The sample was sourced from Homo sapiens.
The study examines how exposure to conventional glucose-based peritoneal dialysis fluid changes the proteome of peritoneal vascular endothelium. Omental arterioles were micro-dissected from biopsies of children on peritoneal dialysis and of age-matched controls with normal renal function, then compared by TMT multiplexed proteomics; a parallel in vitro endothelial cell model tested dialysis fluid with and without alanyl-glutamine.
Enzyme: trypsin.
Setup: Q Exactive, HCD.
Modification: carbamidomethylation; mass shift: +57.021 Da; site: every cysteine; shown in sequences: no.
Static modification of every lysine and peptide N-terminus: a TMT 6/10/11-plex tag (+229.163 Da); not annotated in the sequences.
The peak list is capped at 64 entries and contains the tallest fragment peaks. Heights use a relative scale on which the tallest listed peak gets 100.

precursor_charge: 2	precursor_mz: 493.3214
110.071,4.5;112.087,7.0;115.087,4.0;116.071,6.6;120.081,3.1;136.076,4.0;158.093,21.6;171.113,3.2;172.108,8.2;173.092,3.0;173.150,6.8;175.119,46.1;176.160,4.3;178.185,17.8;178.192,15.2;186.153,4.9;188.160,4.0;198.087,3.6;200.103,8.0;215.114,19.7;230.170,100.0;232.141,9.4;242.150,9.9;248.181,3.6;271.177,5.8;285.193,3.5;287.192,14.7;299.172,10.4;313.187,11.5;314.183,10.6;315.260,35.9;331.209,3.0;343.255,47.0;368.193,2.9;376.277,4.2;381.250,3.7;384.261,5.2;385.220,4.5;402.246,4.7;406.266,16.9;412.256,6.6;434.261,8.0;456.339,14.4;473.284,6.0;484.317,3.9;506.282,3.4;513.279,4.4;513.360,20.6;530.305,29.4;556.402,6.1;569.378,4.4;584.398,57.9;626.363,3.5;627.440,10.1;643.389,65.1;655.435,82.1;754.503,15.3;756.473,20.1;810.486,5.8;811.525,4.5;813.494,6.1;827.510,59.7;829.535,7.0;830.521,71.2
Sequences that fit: {"IIGAAVGR": "very high, 99%"}
PTMs: only the fixed ones; Monoisotopic mass: 984.6283 Da; Explained intensity: 66%; Source protein: Molybdenum cofactor biosynthesis protein 1 (MOCS1, Q9NZB8); Organism: Homo sapiens; Measured neutral mass: 984.628 Da; Order not fixed by the main ion series: none
Assignments:
imm R-NH3: 112.087
y1-NH3+: 158.093
internal IG: 171.113
y1+: 175.119
internal GAA: 200.103
y2-NH3+: 215.114
cleaved tag: 230.170
y2+: 232.141
internal IGA: 242.150
internal GAAV: 299.172
internal IGAA: 313.187
y3-NH3+: 314.183
a1+: 315.260
y3+: 331.209
b1+: 343.255
y4-NH3+: 385.220
y4+: 402.246
b2+: 456.339
y5+: 473.284
precursor-H2O++: 484.317
y6-NH3+: 513.279
b3+: 513.360
y6+: 530.305
a4+: 556.402
b4+: 584.398
y7-NH3+: 626.363
a5+: 627.440
y7+: 643.389
b5+: 655.435
b6+: 754.503
b7+: 811.525